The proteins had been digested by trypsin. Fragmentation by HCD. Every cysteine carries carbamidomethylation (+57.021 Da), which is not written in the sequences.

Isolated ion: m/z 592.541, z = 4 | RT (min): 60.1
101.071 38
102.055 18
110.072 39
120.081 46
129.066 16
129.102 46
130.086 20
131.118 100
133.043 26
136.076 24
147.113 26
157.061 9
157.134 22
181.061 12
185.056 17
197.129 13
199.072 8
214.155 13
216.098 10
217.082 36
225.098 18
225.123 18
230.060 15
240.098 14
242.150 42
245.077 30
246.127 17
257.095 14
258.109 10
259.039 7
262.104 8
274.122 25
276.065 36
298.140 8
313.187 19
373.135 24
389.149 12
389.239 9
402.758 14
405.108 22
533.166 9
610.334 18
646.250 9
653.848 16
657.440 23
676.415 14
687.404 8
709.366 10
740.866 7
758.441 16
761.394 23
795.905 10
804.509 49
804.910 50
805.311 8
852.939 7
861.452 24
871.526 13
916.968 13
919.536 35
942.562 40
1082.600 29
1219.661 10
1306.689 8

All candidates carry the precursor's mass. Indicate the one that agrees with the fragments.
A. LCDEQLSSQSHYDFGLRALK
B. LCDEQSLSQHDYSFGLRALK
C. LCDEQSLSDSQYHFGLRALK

Option A, LCDEQLSSQSHYDFGLRALK.

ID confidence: secure, 99%
Matched peaks:
m/z 147.11: y1 +K
m/z 657.44: y6
m/z 804.51: y7 +F
m/z 402.76: y7(2+)
m/z 919.54: y8 +D
m/z 1082.60: y9 +Y
m/z 1219.66: y10 +H
m/z 610.33: y10(2+)
m/z 1306.69: y11 +S
m/z 653.85: y11(2+)
m/z 761.39: y13(2+) +SQ
m/z 804.91: y14(2+) +S
m/z 861.45: y15(2+) +L
m/z 274.12: b2 +LC
m/z 389.15: b3 +D
m/z 646.25: b5 +EQ
m/z 129.10: y1-H2O
m/z 130.09: y1-NH3
m/z 709.37: y12-NH3(2+)
m/z 795.91: y14-H2O(2+)
m/z 852.94: y15-NH3(2+)
m/z 916.97: y16-NH3(2+)
m/z 246.13: a2
m/z 216.10: internal-SQ
m/z 217.08: internal-DE-CO
m/z 225.10: internal-SH
m/z 240.10: internal-EQ-H2O
m/z 245.08: internal-DE
m/z 258.11: internal-EQ
m/z 276.07: internal-CD
m/z 373.14: internal-DEQ
m/z 405.11: internal-CDE
m/z 533.17: internal-CDEQ
m/z 101.07: immonium Q
m/z 102.06: immonium E
m/z 110.07: immonium H
m/z 120.08: immonium F
m/z 133.04: immonium C(cam)
m/z 136.08: immonium Y
Probably co-isolated: LQALANALLEK, 2+, precursor 592.36. Ions: b2 242.15, b3 313.19, y3 389.24, y6 687.40, y7 758.44, y8 871.53, y9 942.56